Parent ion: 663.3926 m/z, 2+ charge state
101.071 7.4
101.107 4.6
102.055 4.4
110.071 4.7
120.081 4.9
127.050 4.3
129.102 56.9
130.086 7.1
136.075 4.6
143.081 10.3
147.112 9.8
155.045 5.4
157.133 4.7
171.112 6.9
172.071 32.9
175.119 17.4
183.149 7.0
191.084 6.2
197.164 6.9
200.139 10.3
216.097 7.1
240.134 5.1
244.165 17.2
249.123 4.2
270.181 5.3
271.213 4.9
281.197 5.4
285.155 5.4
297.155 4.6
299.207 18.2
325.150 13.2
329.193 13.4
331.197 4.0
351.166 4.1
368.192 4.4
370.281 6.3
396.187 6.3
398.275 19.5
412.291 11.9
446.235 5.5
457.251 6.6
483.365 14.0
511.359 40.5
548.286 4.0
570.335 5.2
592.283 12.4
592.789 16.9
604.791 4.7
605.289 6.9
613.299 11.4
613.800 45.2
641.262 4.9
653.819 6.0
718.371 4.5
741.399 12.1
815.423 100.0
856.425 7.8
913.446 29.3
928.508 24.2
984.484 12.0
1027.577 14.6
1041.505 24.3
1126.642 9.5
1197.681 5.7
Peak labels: y1 at 147.112 | y2 at 244.165 | y3 at 331.197 | y8 at 718.371 | y9 at 815.423 | y10 at 928.508 | y11 at 1027.577 | y12 at 1126.642 | y13 at 1197.681 | b2 at 200.139 | b3 at 299.207 | b4 at 398.275 | b5 at 511.359 | y1-H2O at 129.102 | y1-NH3 at 130.086 | b3-H2O at 281.197 | a1 at 101.107 | a3 at 271.213 | a4 at 370.281 | a5 at 483.365 | internal-GGT at 216.097 | internal-AVV at 270.181
Best hit: KAVVLPGGTATSPK 99%
Modified residues: none; Formula: C59H104N16O18; Theoretical neutral mass: 1324.7715 Da; Precursor mass error: -0.6 ppm; Protein match: Zinc finger protein 687 (ZNF687, Q8N1G0); Order taken from the database: G7-T11

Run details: Sample from Homo sapiens. Sample conditions: method: strong cation exchange fractionation; extract: strong cation exchange peptide fraction; fraction: SCX fraction 5. Peptides were generated by digestion with trypsin. Fragmentation: HCD.